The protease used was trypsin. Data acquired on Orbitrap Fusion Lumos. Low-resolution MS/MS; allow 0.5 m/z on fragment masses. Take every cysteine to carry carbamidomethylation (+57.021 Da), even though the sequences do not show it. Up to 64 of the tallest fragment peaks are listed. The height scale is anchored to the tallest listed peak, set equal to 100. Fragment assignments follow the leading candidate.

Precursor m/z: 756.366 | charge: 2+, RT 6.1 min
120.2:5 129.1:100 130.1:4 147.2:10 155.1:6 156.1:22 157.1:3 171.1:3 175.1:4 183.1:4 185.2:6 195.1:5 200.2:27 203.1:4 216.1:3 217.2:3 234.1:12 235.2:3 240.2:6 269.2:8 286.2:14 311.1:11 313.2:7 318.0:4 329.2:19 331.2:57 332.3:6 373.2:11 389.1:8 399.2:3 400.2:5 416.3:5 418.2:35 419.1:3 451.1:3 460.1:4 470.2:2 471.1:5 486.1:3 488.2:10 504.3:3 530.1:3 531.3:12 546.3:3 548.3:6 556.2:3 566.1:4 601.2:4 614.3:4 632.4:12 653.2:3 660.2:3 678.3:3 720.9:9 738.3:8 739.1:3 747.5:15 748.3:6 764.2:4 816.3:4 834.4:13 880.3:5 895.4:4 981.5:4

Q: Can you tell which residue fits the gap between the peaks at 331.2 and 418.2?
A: Delta = 87.0; match: serine (S) (residue mass 87.0).

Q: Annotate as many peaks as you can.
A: 147.2 [y1+ +K], 234.1 [y2+ +S], 331.2 [y3+ +P], 418.2 [y4+ +S], 632.4 [y6+ +TL], 834.4 [y8+ +SD], 720.9 [y13++], 200.2 [b2+ +AK], 329.2 [b3+ +E], 416.3 [b4+ +S], 678.3 [b6+ +DF], 129.1 [y1-H2O+], 216.1 [y2-H2O+], 217.2 [y2-NH3+], 313.2 [y3-H2O+], 400.2 [y4-H2O+], 183.1 [b2-NH3+], 311.1 [b3-H2O+], 399.2 [b4-NH3+], 531.3 [b5+ or y5+], 120.2 [imm(F)], 419.1 [y4+ 13C]

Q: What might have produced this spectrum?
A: AKESDFSDTLSPSK - 99%

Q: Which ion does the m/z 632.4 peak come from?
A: Peak m/z 632.4 -> y6+: the last 6 residues (TLSPSK), charge 1+.